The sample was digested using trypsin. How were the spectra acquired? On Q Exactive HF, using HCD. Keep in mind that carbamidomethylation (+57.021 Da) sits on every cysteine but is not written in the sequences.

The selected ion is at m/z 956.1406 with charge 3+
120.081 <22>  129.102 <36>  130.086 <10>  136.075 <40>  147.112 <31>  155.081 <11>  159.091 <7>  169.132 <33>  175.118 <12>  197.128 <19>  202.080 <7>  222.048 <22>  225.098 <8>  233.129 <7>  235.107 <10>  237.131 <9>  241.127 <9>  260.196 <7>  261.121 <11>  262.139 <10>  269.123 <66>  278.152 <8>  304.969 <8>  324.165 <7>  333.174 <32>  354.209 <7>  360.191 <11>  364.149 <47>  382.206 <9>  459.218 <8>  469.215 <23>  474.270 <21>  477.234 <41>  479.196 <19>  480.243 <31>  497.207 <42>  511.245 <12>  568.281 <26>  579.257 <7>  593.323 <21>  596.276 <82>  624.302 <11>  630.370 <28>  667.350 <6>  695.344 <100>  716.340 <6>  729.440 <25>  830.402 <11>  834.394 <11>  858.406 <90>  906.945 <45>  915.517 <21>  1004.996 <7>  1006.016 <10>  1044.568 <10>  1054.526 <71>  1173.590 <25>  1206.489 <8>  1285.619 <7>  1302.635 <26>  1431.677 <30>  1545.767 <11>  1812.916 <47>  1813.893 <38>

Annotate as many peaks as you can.
y1 +K (147.112), y2 +M (278.152), y4 +PV (474.270), y5 +R (630.370), y6 +V (729.440), y7 +W (915.517), y8 +E (1044.568), y9 +E (1173.590), y10 +E (1302.635), y11 +E (1431.677), y11^2 (716.340), y15^2 (906.945), y17^2 +PV (1004.996), b2 +SN (202.080), b5 +ASH (497.207), b6 +V (596.276), b7 +V (695.344), b8 +Y (858.406), b10 +PV (1054.526), y1-H2O (129.102), y1-NH3 (130.086), y2-NH3 (261.121), y3-NH3 (360.191), y10-NH3 (1285.619), b5-H2O (479.196), b6-NH3 (579.257), a5 (469.215), a6 (568.281), a7 (667.350), int(PG) (155.081), int(PV-CO) (169.132), int(PV) (197.128), int(SH) (225.098), int(HV) (237.131), int(PGN) (269.123), int(SHV) (324.165), int(PGNL) (382.206), int(PGNLE) (511.245), Imm-Y (136.075), Imm-W (159.091)

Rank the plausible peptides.
SNASHVVYPVPGNLEEEEWVRPVMK (99%)

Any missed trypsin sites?
There are none.